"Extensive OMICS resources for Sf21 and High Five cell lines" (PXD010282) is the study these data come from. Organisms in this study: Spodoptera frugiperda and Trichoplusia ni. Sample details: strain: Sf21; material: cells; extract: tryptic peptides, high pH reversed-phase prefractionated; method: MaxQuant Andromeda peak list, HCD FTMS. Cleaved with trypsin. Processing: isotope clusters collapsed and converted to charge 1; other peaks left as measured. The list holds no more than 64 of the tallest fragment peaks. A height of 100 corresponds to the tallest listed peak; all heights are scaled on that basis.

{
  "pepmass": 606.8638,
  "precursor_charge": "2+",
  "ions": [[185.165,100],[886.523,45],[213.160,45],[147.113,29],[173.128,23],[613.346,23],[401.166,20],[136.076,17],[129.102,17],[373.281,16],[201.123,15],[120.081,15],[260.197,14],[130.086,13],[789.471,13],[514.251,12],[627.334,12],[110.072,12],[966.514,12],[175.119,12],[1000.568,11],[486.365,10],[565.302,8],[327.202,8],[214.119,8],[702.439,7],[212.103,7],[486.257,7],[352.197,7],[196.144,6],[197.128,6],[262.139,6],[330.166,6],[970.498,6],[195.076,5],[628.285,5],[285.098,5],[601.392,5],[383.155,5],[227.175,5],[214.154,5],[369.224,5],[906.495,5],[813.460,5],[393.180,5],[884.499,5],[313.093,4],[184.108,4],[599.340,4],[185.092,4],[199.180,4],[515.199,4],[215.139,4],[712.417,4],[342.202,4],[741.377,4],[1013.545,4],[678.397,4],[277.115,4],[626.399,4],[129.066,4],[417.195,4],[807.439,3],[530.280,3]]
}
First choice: LVNPSTDILIK, 0.99
Chemical formula: C55H97N13O17; Matched intensity: 61%; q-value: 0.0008; Precursor neutral mass: 1211.713 Da; Order not shown by the fragments: L1-V2
Interpreted peaks: a_2+ (185.165), y_8+ (886.523), b_2+ (213.160), y_1+ (147.113), internal PSTD (401.166), y_1-H2O+ (129.102), y_3+ (373.281), y_2+ (260.197), y_1-NH3+ (130.086), y_7+ (789.471), internal PSTDI (514.251), internal PSTDIL (627.334), y_9+ (1000.568), y_4+ (486.365), b_3+ (327.202), internal VN (214.119), y_6+ (702.439), internal NP (212.103), internal TDI (330.166), y_5+ (601.392), internal IL (227.175), internal NP-CO (184.108), internal PS (185.092), internal IL-CO (199.180), internal DIL (342.202), internal STDI (417.195)